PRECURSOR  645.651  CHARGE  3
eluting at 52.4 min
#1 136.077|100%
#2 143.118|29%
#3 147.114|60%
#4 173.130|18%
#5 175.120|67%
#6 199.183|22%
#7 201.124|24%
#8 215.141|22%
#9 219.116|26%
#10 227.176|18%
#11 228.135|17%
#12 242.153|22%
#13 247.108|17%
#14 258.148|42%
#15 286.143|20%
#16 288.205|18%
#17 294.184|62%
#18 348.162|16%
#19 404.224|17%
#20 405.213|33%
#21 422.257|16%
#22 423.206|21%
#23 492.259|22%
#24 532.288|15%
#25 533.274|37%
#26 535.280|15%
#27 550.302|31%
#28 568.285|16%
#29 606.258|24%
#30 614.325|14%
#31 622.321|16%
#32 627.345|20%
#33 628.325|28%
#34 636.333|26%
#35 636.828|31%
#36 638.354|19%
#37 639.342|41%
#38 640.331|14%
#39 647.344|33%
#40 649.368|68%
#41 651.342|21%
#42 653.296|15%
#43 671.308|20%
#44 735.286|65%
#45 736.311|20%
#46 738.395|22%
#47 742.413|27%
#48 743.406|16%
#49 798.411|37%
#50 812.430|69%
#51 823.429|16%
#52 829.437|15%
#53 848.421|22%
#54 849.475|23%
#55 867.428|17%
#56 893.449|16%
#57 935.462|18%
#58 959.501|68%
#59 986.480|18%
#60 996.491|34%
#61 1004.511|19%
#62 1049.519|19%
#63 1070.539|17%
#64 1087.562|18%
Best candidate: M(ox)VTEEEIQFYVQQFK [almost certain, 99%]
PTMs: oxidation on M1; Monoisotopic mass: 1933.9132 Da; Matched intensity: 39%; Backbone bonds with an ion: 10 of 14; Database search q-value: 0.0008; Protein's organism: Homo sapiens; Measured neutral mass: 1933.931 Da
Fragment assignments:
y(1)	147.114
y(2)	294.184
y(4)	550.302
y(5)	649.368
y(6)	812.430
y(7)	959.501
y(8)	1087.562
b(2)	247.108
b(3)	348.162
b(6)	735.286
y(3)-NH3	405.213
y(4)-H2O	532.288
y(4)-NH3	533.274
y(8)-NH3	1070.539
a(2)	219.116
immonium Y	136.077

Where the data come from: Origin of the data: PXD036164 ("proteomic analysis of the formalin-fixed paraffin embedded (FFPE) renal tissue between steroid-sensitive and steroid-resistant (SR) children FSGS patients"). Taxon: Homo sapiens. Sample conditions: material: kidney biopsy, formalin-fixed paraffin-embedded; clinical group: focal segmental glomerulosclerosis (children). The proteins underwent trypsin digestion. Recorded with HCD fragmentation (instrument: Q Exactive HF).